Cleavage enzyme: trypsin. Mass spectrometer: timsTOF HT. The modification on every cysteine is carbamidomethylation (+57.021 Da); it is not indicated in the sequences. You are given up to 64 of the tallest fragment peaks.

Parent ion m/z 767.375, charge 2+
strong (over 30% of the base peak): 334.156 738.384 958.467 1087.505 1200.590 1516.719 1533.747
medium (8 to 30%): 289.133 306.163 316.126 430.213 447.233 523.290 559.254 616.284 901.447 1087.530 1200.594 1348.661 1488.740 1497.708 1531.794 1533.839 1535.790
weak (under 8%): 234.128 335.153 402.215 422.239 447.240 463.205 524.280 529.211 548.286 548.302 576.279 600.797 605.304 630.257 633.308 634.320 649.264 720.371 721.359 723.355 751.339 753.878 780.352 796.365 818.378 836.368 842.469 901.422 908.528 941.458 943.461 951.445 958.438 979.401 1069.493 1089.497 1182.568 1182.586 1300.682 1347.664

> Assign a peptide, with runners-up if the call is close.
WFLEGYSQTFQK - 0.99

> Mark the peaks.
{"a2": 306.163, "b2": 334.156, "y3": 422.239, "b3": 447.240, "y4": 523.290, "a4": 548.286, "b4": 576.279, "y10^2": 600.797, "b5": 633.308, "y5-NH3": 634.320, "y6-H2O": 720.371, "y6-NH3": 721.359, "y6": 738.384, "b6": 796.365, "y7": 901.447, "y8": 958.467, "y9-H2O": 1069.493, "y9": 1087.505, "y10-H2O": 1182.586, "y10": 1200.590, "y11": 1347.664, "y11 iso1": 1348.661, "precursor": 1533.747}

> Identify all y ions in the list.
y3, y4, y6, y7, y8, y9, y10 and y11.